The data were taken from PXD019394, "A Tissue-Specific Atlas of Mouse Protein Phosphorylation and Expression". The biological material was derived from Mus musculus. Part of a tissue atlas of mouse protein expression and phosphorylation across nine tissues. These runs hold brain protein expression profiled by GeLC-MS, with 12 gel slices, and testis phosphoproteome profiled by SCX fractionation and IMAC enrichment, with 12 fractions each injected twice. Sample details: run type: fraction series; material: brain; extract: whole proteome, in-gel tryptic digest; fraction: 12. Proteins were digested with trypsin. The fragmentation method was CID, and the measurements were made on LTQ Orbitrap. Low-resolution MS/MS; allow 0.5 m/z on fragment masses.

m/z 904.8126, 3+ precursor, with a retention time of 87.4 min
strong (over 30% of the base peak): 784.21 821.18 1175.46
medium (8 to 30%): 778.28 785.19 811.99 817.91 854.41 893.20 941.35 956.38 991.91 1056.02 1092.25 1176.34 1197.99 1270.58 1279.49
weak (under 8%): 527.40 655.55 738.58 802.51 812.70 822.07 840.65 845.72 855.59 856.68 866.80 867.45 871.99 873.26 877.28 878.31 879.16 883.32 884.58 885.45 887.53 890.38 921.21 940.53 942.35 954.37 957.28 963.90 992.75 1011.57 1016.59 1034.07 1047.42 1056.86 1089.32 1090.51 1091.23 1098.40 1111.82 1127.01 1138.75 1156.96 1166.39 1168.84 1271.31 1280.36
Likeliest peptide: DFTPAAQAAFQKVVAGVATALAHKYH (prob. 0.90)
Chemical formula: C125H190N34O34 | Backbone bonds with an ion: 8 of 25 | Residues the ladder does not order: D1-T3, P4-A5, A6-Q7, A9-V17, T19-K24
Marked peaks: 784.21 y23 3+, 940.53 y8, 956.38 y18 2+, 991.91 y19 2+, 1011.57 y9, 1056.02 y20 2+ or b22-H2O 2+, 1091.23 y21 2+, 1175.46 y23 2+, 1197.99 b24 2+, 1270.58 b25-H2O 2+ or b25-NH3 2+, 1279.49 b25 2+